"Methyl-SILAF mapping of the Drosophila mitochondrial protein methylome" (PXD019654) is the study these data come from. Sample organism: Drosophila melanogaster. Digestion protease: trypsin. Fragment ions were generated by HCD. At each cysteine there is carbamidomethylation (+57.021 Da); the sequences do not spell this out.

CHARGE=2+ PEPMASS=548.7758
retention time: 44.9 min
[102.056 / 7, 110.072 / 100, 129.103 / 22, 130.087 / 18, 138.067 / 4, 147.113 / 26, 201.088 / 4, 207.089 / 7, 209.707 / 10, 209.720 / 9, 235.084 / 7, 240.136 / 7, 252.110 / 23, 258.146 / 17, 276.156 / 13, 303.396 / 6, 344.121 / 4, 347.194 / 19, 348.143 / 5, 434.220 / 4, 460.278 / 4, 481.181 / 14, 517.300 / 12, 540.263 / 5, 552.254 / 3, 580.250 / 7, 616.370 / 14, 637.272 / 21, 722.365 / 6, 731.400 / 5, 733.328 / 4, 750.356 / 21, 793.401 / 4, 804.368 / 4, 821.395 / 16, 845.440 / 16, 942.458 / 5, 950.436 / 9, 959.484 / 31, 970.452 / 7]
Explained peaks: 102.06 -> immonium E, 110.07 -> immonium H, 129.10 -> y1-H2O, 130.09 -> y1-NH3, 147.11 -> y1, 201.09 -> internal-AE, 235.08 -> b2-NH3, 252.11 -> b2, 258.15 -> y2-H2O, 276.16 -> y2, 344.12 -> internal-NND, 347.19 -> y3, 348.14 -> b3-H2O, 460.28 -> y4, 481.18 -> b4, 517.30 -> y5, 540.26 -> prec-NH3++, 552.25 -> a5, 580.25 -> b5, 616.37 -> y6, 637.27 -> b6, 722.37 -> a7, 731.40 -> y7, 733.33 -> b7-NH3, 750.36 -> b7, 793.40 -> a8, 804.37 -> b8-NH3, 821.40 -> b8, 845.44 -> y8, 942.46 -> y9-NH3, 950.44 -> b9, 959.48 -> y9
Potential peptides:
1) HNNDVGLAEK: 0.99
Mods: none; Chemical formula: C45H73N15O17; Monoisotopic mass: 1095.5309 Da; Backbone bonds with an ion: 9 of 9; Protein match: Elongation factor Ts, mitochondrial (mEFTs, Q9VJC7); Protein's organism: Drosophila melanogaster; Observed mass: 1095.537 Da